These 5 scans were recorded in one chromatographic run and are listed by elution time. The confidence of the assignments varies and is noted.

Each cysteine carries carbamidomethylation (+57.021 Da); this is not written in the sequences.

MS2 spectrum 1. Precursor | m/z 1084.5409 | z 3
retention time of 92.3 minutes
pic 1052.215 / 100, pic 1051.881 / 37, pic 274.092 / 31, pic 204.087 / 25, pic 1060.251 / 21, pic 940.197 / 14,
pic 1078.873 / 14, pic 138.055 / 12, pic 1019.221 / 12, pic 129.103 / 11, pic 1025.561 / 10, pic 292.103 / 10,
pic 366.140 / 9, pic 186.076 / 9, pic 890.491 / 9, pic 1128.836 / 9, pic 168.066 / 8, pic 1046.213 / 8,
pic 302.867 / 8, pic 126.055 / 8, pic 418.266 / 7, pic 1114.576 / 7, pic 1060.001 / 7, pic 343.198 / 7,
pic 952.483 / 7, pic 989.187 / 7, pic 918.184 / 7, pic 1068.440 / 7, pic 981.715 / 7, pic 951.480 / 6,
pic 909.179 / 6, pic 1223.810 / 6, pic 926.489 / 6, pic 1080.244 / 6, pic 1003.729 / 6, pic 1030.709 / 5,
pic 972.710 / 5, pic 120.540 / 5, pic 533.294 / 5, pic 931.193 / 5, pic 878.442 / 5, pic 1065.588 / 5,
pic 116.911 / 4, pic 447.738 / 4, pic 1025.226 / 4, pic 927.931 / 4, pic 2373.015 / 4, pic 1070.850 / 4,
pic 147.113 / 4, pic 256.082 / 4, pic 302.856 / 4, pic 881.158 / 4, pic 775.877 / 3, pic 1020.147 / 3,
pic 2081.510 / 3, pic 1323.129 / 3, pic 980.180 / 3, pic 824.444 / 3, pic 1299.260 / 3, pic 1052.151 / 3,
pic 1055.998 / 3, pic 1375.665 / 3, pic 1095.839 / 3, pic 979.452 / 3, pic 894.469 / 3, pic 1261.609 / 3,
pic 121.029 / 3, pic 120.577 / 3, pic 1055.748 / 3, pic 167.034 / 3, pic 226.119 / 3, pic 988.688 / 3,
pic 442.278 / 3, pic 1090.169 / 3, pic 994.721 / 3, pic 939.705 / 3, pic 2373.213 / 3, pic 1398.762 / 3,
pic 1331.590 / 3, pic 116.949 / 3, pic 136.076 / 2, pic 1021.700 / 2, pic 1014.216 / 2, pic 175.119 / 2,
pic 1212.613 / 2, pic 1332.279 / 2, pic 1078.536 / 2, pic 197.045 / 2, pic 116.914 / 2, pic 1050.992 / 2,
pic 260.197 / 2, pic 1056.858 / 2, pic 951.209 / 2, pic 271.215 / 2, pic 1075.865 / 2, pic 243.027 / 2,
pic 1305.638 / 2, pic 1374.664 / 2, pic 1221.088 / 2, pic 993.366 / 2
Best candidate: MNQLLSRT[Phospho]PALS[Phospho]PQRPLTTQQPQSGTLK
Estimated confidence: 55%
Alternatives: MNQLLS[Phospho]RTPALS[Phospho]PQRPLTTQQPQSGTLK (prob. 30%)
Too few site-determining ions to place the modification firmly.
Assigned peaks (top candidate):
129.103,y1-H2O
147.113,y1
260.197,y2
418.266,y4
878.442,b15-H3PO4²⁺
890.491,y16²⁺
926.489,b8-H3PO4
1051.881,p-H3PO4³⁺
1052.215,p-H3PO4³⁺ isotope
1065.588,y20-H3PO4²⁺
1078.536,p-H2O³⁺
1078.873,p-NH3³⁺
1114.576,y20²⁺
1212.613,b21-H3PO4²⁺
1261.609,b21²⁺
1305.638,b11
1374.664,b12-H3PO4
1375.665,b12-H3PO4 isotope
1398.762,y13

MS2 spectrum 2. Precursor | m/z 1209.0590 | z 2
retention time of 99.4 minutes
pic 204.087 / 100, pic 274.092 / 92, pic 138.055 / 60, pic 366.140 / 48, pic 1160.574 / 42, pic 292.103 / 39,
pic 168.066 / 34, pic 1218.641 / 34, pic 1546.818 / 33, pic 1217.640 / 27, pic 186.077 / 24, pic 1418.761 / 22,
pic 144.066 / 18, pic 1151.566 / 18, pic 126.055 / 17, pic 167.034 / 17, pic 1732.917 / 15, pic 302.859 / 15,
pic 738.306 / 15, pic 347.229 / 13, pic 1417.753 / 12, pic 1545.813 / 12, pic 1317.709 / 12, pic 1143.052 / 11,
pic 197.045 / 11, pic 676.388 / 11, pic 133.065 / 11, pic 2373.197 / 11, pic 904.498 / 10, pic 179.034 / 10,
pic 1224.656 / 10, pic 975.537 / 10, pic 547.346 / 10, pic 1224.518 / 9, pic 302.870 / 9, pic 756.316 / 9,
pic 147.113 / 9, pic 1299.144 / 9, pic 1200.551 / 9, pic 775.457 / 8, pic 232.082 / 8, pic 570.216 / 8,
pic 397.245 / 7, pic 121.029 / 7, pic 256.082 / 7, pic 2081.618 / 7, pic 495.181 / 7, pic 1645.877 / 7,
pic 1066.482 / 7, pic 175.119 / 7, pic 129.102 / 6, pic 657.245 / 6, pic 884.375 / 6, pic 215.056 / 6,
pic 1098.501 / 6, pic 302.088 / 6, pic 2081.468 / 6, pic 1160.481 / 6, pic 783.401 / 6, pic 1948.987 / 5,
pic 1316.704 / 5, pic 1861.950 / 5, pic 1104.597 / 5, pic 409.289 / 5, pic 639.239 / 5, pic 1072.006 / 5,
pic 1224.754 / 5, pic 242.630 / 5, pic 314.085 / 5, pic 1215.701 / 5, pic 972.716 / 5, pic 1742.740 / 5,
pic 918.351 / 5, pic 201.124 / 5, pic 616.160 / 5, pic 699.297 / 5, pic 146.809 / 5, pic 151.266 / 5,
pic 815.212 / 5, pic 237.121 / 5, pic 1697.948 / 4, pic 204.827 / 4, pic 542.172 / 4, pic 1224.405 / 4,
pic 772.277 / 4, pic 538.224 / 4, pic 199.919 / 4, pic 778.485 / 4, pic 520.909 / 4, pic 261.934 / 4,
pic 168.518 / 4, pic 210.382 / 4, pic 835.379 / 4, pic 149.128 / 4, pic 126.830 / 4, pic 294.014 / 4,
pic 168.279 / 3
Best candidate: S[Phospho]SGASSESVQTVNQAEVESLTVK
Estimated confidence: 65%
Alternatives: SSGAS[Phospho]SESVQTVNQAEVESLTVK (prob. 10%); SSGASSES[Phospho]VQTVNQAEVESLTVK (prob. 5%); SSGASS[Phospho]ESVQTVNQAEVESLTVK (prob. 5%)
Too few site-determining ions to place the modification firmly.
Assigned peaks (top candidate):
129.102,y1-H2O
147.113,y1
347.229,y3
547.346,y5
676.388,y6
775.457,y7
904.498,y8
975.537,y9
1200.551,p-NH3²⁺
1217.640,y11
1218.641,y11 isotope
1316.704,y12
1417.753,y13
1545.813,y14

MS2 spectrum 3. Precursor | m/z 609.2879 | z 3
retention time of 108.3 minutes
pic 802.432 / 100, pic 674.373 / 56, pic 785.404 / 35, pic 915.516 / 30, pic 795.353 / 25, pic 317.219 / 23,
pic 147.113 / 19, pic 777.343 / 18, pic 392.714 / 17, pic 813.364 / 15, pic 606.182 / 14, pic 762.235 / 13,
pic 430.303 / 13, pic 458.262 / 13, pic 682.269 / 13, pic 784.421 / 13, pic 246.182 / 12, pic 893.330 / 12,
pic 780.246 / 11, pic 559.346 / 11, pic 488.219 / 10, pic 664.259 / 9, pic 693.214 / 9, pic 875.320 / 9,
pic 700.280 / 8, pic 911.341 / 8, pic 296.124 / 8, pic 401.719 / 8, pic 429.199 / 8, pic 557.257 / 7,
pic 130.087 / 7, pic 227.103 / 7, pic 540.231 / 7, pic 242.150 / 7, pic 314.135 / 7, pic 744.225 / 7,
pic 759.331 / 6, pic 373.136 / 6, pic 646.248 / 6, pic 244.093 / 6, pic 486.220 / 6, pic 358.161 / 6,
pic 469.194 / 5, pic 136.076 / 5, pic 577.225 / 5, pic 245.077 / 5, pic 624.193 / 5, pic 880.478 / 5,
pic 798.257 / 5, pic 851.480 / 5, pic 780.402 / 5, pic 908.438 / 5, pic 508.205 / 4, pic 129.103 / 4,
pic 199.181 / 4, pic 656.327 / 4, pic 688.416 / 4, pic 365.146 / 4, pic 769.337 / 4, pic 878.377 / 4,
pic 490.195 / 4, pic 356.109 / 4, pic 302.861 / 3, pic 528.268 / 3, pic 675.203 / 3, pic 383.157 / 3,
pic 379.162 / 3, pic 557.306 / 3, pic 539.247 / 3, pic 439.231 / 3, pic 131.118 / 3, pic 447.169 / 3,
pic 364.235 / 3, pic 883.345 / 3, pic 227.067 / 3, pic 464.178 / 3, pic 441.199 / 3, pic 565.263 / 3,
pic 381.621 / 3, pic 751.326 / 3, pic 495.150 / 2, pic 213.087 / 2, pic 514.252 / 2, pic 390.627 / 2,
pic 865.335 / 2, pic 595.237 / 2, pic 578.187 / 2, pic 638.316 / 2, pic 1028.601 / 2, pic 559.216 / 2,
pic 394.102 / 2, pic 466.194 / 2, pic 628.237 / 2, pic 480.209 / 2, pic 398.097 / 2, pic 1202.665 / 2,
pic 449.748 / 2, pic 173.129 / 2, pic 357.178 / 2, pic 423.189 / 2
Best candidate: ETS[Phospho]PESSLIQDEIAVK
Estimated confidence: 75%
Alternatives: ET[Phospho]SPESSLIQDEIAVK (prob. 20%)
Too few site-determining ions to place the modification firmly.
Assigned peaks (top candidate):
129.103,y1-H2O
130.087,y1-NH3
147.113,y1
213.087,b2-H2O
227.067,internal DE-H2O
227.103,internal PE
242.150,internal IQ
244.093,internal QD
245.077,internal DE
246.182,y2
296.124,internal PES-H2O
314.135,internal PES
317.219,y3
357.178,internal IQD
358.161,internal DEI
373.136,internal QDE
392.714,y7-H2O²⁺
394.102,internal S[Phospho]PE
398.097,b3
401.719,y7²⁺
429.199,internal DEIA
430.303,y4
449.748,y8-NH3²⁺
458.262,y8²⁺
486.220,internal IQDE
495.150,b4
514.252,internal PESSL
559.346,y5
606.182,b5-H2O
624.193,b5
674.373,y6
693.214,b6-H2O
700.280,b7-H3PO4
780.246,b7-H2O
784.421,y7-H2O
785.404,y7-NH3
798.257,b7
802.432,y7
813.364,b8-H3PO4
883.345,a8
893.330,b8-H2O
911.341,b8
915.516,y8
1028.601,y9
1202.665,y11

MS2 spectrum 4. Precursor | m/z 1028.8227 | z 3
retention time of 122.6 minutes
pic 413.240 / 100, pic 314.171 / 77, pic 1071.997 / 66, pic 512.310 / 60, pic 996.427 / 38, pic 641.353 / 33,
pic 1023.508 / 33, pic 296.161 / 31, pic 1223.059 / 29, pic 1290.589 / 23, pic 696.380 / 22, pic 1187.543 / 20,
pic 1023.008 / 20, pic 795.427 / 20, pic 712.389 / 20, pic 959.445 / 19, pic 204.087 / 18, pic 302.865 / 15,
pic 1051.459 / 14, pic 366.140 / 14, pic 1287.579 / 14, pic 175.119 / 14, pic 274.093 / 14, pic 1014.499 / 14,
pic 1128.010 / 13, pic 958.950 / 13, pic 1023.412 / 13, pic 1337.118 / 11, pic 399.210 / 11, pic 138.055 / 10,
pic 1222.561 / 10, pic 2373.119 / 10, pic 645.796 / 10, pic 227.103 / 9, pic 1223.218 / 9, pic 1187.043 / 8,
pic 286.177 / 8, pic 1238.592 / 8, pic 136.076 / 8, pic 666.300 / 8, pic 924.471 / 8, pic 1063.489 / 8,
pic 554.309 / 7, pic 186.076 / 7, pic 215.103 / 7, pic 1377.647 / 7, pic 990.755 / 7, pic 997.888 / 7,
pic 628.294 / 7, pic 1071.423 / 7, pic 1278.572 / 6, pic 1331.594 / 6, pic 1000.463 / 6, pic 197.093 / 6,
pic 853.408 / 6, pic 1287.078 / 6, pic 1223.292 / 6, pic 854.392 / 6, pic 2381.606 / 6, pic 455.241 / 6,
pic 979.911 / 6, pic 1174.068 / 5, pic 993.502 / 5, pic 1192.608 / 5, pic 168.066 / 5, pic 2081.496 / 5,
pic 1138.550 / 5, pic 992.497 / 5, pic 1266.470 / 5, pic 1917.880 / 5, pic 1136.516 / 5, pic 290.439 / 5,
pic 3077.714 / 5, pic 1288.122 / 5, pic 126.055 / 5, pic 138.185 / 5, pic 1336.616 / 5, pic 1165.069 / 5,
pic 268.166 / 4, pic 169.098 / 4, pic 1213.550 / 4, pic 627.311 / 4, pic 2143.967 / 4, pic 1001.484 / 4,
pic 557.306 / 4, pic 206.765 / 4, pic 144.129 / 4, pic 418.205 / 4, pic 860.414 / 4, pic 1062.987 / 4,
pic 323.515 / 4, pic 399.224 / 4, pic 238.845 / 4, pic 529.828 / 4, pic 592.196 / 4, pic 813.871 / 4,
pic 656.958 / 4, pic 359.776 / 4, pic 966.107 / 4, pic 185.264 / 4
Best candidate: [Acetyl]-ATVVVEATEPEPSGSIANPAASTS[Phospho]PSLSHR
Estimated confidence: 65%
Alternatives: [Acetyl]-ATVVVEATEPEPSGSIANPAAS[Phospho]TSPSLSHR (prob. 15%); [Acetyl]-ATVVVEATEPEPSGSIANPAAST[Phospho]SPSLSHR (prob. 10%)
Too few site-determining ions to place the modification firmly.
Assigned peaks (top candidate):
169.098,internal PA
175.119,y1
197.093,b2-H2O
215.103,b2
227.103,internal EP
286.177,a3
296.161,b3-H2O
314.171,b3
399.210,y3
399.224,internal VVEA
413.240,b4
512.310,b5
641.353,b6
645.796,y12²⁺
696.380,y6
712.389,b7
795.427,b8-H2O
924.471,b9-H2O
958.950,y19²⁺
959.445,y19²⁺ isotope
1023.008,y21-H3PO4²⁺
1023.508,y21-H3PO4²⁺ isotope
1051.459,y9
1062.987,y21-H2O²⁺
1063.489,y21-NH3²⁺
1071.997,y21²⁺
1128.010,y22-NH3²⁺
1136.516,y22²⁺
1187.043,y23²⁺
1187.543,y23²⁺ isotope
1192.608,y12-H3PO4
1213.550,y24-H2O²⁺
1222.561,y24²⁺
1278.572,y25-NH3²⁺
1287.078,y25²⁺
1287.579,y25²⁺ isotope
1290.589,y12
1336.616,y26²⁺
1337.118,y26²⁺ isotope
1377.647,y27-NH3²⁺

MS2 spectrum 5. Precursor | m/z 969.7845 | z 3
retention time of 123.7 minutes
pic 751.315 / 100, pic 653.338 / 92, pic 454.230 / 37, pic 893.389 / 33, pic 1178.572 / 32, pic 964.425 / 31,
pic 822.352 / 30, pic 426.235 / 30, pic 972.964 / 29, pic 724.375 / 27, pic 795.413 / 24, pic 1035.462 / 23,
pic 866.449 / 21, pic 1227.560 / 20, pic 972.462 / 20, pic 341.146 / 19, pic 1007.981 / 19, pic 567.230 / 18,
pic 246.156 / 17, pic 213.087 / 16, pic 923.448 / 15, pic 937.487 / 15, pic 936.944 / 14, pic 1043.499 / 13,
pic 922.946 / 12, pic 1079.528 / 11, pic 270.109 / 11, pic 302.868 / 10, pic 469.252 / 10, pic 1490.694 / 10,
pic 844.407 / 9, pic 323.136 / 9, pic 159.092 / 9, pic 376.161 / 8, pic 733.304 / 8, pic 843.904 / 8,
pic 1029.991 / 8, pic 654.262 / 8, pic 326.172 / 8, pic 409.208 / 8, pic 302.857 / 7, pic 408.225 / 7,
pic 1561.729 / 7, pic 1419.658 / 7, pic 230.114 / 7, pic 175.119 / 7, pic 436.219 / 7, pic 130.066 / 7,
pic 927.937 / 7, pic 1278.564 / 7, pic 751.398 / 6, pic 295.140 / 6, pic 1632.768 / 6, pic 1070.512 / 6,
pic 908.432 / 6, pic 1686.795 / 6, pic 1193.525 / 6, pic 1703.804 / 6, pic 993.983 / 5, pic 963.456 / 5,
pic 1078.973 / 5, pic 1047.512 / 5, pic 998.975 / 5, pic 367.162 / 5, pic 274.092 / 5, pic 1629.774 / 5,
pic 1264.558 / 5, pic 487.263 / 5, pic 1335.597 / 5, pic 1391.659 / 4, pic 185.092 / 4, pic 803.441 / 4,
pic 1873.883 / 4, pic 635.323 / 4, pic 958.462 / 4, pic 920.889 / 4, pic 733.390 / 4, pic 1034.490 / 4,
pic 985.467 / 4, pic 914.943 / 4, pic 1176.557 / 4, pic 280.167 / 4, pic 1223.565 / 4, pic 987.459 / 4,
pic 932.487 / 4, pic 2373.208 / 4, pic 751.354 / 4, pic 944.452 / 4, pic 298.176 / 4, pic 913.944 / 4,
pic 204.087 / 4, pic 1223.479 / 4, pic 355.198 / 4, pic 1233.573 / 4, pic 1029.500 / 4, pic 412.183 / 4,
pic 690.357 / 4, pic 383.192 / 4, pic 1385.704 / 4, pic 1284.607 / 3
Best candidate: AGPDLPSLPSHALEDEGWAAAAPSPGS[Phospho]AR
Estimated confidence: 90%
Alternatives: AGPDLPSLPSHALEDEGWAAAAPS[Phospho]PGSAR (prob. 5%)
Too few site-determining ions to place the modification firmly.
Chemical formula: C123H188N35O45P; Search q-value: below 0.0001
Assigned peaks (top candidate):
159.092,imm. W
175.119,y1
185.092,internal PS
213.087,internal PD
246.156,y2
270.109,internal GPD
280.167,internal LPS-H2O
298.176,internal LPS
323.136,b4-H2O
326.172,internal PDL
341.146,b4
376.161,y7²⁺
383.192,internal GPDL
426.235,a5
436.219,b5-H2O
454.230,b5
469.252,y5-H3PO4
567.230,y5
653.338,y7-H3PO4
654.262,y6
724.375,y8-H3PO4
733.304,y7-H2O
733.390,b8-H2O
751.315,y7
751.398,b8
795.413,y9-H3PO4
822.352,y8
843.904,b17²⁺
844.407,b17²⁺ isotope
866.449,y10-H3PO4
893.389,y9
927.937,b18-H2O²⁺
936.944,b18²⁺
937.487,y11-H3PO4
963.456,b19-H2O²⁺
964.425,y10
972.462,b19²⁺
972.964,b19²⁺ isotope
998.975,b20-H2O²⁺
1007.981,b20²⁺
1029.991,y21-H3PO4²⁺
1034.490,b21-H2O²⁺
1035.462,y11
1043.499,b21²⁺
1078.973,y21²⁺
1178.572,y24-H3PO4²⁺
1227.560,y24²⁺
1278.564,y13
1385.704,b14
1629.774,b16
1686.795,b17

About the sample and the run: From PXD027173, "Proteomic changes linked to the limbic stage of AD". The sample originates from Homo sapiens. Sample conditions: material: brain tissue, entorhinal cortex; clinical group: Alzheimer's disease (Braak stage III-IV); extract: Fe(III)-IMAC phosphopeptide enrichment. Proteolysis: trypsin. Fragmentation was carried out by HCD, with Q Exactive HF as the instrument.